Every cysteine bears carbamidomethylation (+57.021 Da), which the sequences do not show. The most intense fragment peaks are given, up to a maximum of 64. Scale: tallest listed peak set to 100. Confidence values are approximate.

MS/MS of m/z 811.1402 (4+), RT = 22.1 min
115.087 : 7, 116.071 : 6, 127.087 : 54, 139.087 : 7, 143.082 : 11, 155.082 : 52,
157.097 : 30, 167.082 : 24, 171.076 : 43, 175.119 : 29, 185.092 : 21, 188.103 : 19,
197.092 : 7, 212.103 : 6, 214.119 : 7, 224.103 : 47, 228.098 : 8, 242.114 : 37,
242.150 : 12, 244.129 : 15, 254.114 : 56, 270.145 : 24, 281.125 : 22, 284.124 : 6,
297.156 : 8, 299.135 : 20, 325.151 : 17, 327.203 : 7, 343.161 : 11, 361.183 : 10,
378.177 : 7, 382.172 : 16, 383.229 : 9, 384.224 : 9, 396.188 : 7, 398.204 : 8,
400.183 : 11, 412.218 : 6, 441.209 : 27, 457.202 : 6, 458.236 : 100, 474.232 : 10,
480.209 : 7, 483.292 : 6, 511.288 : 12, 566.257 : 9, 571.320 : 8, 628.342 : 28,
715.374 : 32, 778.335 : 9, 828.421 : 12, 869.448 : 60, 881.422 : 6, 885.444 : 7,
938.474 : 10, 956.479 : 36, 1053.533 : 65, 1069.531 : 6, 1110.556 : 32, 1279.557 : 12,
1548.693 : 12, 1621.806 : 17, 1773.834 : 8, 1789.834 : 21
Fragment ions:
ion	m/z
a2	127.087
int. P(ox)G-28	143.082
b2	155.082
int. GV	157.097
int. PS-18	167.082
int. P(ox)G	171.076
y1	175.119
int. PS	185.092
a3	214.119
b3-18	224.103
b3	242.114
int. LGA	242.150
int. P(ox)GV	270.145
b4-18	281.125
int. P(ox)GP(ox)	284.124
b4	299.135
int. GPP(ox)G	325.151
int. GVLG	327.203
int. AP(ox)GT	343.161
y3	361.183
b5-18	378.177
int. P(ox)GVL	383.229
b5	396.188
y8-17^2	398.204
int. P(ox)GTAG	400.183
y4-17	441.209
y4	458.236
int. P(ox)GVLGA	511.288
b7	566.257
y5	571.320
y6	628.342
y7	715.374
y9	869.448
y10-18	938.474
y10	956.479
y11	1053.533
y12	1110.556
b14	1279.557
b17	1548.693
b20	1789.834
Sequences that fit:
1. GPSGPP(ox)GP(ox)DGNKGEP(ox)GVLGAP(ox)GTAGPSGPSGLPGER (confidence 40%)
2. another sequence or form (confidence 60%)
Precursor neutral mass: 3240.532 Da

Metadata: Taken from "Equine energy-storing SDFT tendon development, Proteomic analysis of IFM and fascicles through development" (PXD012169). Origin (species): Equus caballus. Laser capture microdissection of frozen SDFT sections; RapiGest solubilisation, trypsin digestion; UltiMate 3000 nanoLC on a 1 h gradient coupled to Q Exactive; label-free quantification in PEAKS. Enzyme used for proteolysis: trypsin. The mass spectrometer was Q Exactive.